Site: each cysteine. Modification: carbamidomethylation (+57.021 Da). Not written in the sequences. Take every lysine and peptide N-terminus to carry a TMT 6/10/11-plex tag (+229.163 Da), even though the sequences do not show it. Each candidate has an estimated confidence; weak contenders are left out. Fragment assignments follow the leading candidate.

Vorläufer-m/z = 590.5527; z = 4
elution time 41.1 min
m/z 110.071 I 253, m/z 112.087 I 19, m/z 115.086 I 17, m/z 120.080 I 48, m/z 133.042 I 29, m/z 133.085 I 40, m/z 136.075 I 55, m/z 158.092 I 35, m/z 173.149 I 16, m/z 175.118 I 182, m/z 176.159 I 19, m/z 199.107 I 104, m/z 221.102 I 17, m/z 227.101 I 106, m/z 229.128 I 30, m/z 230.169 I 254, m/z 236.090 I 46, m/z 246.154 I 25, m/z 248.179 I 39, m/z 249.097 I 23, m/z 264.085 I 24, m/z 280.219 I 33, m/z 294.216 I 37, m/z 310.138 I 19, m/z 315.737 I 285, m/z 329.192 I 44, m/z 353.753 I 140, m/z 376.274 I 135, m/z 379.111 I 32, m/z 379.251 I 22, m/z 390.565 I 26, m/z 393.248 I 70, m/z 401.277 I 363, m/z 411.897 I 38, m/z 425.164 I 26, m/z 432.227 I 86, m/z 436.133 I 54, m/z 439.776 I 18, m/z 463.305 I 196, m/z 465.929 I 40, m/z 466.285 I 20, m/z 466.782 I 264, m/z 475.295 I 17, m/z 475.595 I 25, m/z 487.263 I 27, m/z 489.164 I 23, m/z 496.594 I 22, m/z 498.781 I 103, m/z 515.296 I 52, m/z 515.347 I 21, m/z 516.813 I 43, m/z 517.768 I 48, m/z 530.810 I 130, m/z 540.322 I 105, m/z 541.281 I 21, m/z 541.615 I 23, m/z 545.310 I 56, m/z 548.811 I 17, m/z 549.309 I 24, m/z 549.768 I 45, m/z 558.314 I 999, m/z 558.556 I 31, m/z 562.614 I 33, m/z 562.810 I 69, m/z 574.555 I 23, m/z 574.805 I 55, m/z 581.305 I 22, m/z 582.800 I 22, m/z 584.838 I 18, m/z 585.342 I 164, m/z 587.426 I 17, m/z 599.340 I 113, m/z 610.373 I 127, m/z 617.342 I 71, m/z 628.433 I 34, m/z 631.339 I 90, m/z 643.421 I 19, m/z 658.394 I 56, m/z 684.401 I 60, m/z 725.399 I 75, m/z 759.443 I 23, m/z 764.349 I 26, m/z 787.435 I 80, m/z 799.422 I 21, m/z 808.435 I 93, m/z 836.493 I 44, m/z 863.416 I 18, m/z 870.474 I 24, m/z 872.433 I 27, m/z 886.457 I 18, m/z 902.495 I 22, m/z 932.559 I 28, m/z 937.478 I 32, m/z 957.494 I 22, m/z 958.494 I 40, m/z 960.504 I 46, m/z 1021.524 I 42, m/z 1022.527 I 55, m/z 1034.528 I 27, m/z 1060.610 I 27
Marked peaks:
376.274,y1 +K
463.305,y2 +S
610.373,y3 +F
725.399,y4 +D
872.433,y5 +M(ox)
549.768,y7²⁺ +PE
587.426,b1 +K
294.216,b1²⁺
498.781,b4²⁺ +FM(ox)D
562.810,b5²⁺ +Q
631.339,b6²⁺ +H
496.594,b8³⁺ +PE
808.435,y5-CH4SO
937.478,y6-CH4SO
1034.528,y7-CH4SO
517.768,y7-CH4SO²⁺
932.559,b4-CH4SO
1060.610,b5-CH4SO
574.555,precursor-CH4SO⁴⁺
110.071,immonium H
120.080,immonium F
230.169,whole tag
574.805,precursor-CH4SO⁴⁺ isotope
What it could be: {"KFM(ox)DQHPEM(ox)DFSK": "99%"}
Mods: oxidation on M3 and oxidation on M9 | Molecular formula: C96[13C]12H166N21[15N]3O30S2 | Precursor mass error: -5.9 ppm | Intensity explained: 26% | Taxon: Mus musculus | Observed mass: 2358.182 Da | Residues the ladder does not order: F2-D4, P7-E8

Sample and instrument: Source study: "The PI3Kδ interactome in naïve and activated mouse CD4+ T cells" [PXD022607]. Derived from Mus musculus. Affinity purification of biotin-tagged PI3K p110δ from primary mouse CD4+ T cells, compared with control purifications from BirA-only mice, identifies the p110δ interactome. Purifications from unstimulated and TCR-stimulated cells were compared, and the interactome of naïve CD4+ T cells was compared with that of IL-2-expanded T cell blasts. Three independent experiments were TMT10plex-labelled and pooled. Experimental condition: material: CD4+ T cell blasts; extract: streptavidin affinity purification; mixed: p110δ-AviTag vs control pull-down, unstimulated vs TCR-stimulated. Protease: trypsin. Mass spectrometer: Q Exactive Plus. Fragmentation method: HCD.